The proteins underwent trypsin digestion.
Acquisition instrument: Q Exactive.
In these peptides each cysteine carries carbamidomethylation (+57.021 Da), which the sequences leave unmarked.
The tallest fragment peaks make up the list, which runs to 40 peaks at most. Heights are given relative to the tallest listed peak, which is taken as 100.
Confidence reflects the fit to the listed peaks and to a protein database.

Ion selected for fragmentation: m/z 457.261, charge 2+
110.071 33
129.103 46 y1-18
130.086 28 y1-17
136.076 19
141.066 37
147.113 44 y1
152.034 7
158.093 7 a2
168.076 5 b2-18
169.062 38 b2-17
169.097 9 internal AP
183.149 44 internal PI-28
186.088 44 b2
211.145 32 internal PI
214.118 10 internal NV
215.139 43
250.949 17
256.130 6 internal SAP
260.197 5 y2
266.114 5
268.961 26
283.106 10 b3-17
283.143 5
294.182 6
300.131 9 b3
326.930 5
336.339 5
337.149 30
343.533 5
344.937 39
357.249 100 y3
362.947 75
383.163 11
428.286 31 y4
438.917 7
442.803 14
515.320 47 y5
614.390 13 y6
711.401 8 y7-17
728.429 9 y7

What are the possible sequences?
{"ANNVSAPIK": "near certain, 99%"}

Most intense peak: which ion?
Ion y3 is the peak at m/z 357.249: the last 3 residues (PIK), charge 1+.